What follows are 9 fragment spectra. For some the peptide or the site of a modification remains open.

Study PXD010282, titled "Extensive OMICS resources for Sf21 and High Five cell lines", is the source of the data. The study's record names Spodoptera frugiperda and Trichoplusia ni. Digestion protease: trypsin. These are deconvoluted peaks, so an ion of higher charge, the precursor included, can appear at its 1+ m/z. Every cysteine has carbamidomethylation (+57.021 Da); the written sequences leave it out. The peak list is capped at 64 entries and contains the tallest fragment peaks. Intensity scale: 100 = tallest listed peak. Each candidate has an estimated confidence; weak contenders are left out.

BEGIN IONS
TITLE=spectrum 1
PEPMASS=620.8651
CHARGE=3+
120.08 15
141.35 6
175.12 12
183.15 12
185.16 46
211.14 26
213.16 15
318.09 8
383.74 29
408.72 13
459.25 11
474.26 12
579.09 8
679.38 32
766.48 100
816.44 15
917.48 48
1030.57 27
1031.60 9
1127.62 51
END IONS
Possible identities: no confident match

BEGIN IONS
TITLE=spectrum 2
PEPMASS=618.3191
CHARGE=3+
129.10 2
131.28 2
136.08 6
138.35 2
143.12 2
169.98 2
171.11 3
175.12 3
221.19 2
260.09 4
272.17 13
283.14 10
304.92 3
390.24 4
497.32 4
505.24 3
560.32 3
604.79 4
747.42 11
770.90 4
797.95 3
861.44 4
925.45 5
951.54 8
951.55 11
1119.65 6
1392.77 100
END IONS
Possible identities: unknown

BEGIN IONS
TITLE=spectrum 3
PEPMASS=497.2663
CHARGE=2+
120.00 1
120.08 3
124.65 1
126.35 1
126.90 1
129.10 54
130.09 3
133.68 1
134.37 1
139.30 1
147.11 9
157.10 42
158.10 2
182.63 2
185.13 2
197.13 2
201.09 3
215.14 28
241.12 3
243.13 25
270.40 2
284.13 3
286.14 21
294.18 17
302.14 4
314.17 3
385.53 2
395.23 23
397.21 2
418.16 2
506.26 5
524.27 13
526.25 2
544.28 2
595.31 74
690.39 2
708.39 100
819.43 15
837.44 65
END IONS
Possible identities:
- GVELGYIDK (moderate, 80%)
- something unlisted (very weak, 20%)
Peak labels: [(147.11, "y_1+"), (595.31, "y_5+"), (708.39, "y_6+"), (837.44, "y_7+"), (157.10, "b_2+"), (286.14, "b_3+"), (130.09, "y_1-NH3+"), (690.39, "y_6-H2O+"), (819.43, "y_7-H2O+"), (129.10, "a_2+"), (215.14, "EL-CO internal"), (243.13, "EL internal"), (158.10, "b_2+ M+1")]

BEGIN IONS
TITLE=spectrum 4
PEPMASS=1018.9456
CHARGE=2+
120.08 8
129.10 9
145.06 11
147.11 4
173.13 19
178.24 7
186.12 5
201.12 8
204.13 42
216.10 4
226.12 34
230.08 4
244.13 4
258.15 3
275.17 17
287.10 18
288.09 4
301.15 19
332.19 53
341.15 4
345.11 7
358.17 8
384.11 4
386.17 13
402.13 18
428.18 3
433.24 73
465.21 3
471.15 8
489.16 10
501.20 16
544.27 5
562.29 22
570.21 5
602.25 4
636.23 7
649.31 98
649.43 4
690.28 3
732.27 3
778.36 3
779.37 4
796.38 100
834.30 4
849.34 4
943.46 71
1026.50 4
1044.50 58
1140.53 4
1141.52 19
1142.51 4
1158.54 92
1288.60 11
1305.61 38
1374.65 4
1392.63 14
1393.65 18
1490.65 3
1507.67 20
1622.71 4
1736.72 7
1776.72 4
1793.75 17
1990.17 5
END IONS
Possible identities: no reliable match

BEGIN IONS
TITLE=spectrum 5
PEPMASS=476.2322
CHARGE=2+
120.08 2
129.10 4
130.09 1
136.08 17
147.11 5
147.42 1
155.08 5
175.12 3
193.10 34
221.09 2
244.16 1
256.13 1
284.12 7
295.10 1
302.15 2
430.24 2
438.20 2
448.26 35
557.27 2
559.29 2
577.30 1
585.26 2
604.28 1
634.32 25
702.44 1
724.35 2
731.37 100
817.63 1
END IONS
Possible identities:
- GYPGEPGFK (very strong, 98%)
Modified residues: none
Peak labels: [(147.11, "y_1+"), (448.26, "y_4+"), (577.30, "y_5+"), (634.32, "y_6+"), (731.37, "y_7+"), (221.09, "b_2+"), (129.10, "y_1-H2O+"), (130.09, "y_1-NH3+"), (430.24, "y_4-H2O+"), (559.29, "y_5-H2O+"), (193.10, "a_2+"), (155.08, "PG internal"), (284.12, "PGE internal"), (302.15, "PGF internal"), (438.20, "PGEPG internal"), (585.26, "PGEPGF internal"), (120.08, "immonium F"), (136.08, "immonium Y")]

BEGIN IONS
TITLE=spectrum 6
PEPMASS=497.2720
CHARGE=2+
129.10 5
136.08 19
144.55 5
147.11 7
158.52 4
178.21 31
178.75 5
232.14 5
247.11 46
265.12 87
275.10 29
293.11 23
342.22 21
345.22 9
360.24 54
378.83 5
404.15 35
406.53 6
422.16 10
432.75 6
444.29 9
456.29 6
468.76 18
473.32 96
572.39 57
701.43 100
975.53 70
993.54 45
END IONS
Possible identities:
- EYEVIGRK (strong, 95%)
Modified residues: none
Peak labels: [(147.11, "y_1+"), (360.24, "y_3+"), (473.32, "y_4+"), (572.39, "y_5+"), (701.43, "y_6+"), (432.75, "y_7++"), (293.11, "b_2+"), (422.16, "b_3+"), (129.10, "y_1-H2O+"), (456.29, "y_4-NH3+"), (342.22, "y_6-H2O++"), (275.10, "b_2-H2O+"), (404.15, "b_3-H2O+"), (265.12, "a_2+"), (993.54, "parent+"), (136.08, "immonium Y")]

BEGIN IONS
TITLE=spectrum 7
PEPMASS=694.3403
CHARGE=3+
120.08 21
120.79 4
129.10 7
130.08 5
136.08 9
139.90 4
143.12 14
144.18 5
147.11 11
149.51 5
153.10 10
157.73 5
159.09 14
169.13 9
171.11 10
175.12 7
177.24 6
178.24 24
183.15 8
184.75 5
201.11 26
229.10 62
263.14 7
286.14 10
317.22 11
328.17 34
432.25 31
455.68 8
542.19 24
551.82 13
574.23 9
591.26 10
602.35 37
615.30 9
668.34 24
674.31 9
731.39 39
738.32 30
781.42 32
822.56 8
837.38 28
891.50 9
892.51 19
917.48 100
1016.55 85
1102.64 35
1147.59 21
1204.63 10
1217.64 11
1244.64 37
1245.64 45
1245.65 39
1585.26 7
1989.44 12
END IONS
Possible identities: none found

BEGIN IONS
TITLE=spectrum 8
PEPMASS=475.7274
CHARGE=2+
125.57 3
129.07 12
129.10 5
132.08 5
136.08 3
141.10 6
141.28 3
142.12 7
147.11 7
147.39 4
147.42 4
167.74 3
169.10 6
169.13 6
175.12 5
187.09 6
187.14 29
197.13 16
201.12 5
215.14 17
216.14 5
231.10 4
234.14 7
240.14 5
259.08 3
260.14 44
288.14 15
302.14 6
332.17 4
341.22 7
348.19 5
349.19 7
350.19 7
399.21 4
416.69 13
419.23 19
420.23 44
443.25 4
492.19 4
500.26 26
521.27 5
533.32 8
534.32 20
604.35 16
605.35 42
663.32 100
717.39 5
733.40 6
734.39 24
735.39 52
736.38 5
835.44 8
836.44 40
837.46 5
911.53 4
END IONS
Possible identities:
- TWYTSHR (very weak, 30%)
- something unlisted (moderate, 70%)
Peak labels: [(175.12, "y_1+"), (399.21, "y_3+"), (500.26, "y_4+"), (663.32, "y_5+"), (332.17, "y_5++"), (288.14, "b_2+"), (416.69, "y_6-NH3++"), (260.14, "a_2+"), (136.08, "immonium Y")]

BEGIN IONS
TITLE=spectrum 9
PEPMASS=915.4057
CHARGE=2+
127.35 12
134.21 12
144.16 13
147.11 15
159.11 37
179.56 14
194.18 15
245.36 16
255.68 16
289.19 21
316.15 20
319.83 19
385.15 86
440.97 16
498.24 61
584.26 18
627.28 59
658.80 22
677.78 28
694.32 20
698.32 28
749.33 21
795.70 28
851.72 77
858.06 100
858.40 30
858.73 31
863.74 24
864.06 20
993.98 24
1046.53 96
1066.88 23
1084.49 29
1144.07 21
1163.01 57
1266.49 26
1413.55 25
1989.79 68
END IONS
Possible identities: none found